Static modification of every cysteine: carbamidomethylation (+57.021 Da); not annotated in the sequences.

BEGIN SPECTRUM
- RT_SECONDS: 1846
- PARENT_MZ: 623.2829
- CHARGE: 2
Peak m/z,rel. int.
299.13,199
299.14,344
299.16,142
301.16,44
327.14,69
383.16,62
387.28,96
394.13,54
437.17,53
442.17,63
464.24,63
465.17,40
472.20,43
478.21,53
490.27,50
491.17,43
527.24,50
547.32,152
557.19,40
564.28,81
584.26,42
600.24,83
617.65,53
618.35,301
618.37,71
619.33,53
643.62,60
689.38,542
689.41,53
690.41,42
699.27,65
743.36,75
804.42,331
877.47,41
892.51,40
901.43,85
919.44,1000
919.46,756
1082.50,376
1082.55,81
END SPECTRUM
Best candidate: YYDDAACVLR (very high)
Modified residues: only the fixed ones
Theoretical neutral mass: 1244.5496 Da
Precursor error: +1.3 ppm
Intensity explained: 59%
Bonds covered: 7 of 9
Precursor neutral mass: 1244.551 Da
Order not shown by the fragments: V8-R10
Assignments:
a2: 299.14
y5-NH3^2: 301.16
b2: 327.14
y3: 387.28
int. YDD: 394.13
b3: 442.17
int. YDDA: 465.17
b4: 557.19
y5: 618.35
y6: 689.38
b6: 699.27
y7: 804.42
y8-H2O: 901.43
y8: 919.44
y9: 1082.50

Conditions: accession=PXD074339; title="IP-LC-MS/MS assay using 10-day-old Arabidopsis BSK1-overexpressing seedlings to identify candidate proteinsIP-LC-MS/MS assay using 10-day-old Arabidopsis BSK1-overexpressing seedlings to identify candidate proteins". The biological source of the sample is Arabidopsis thaliana. Seedling proteins extracted in sucrose/Tris buffer, anti-GFP magnetic bead immunoprecipitation, DTT reduction, iodoacetamide alkylation, trypsin digestion; Easy-nLC 1200 coupled to timsTOF Pro LC-MS/MS. Cleavage enzyme: trypsin. Fragmentation: CID; instrument: timsTOF Pro.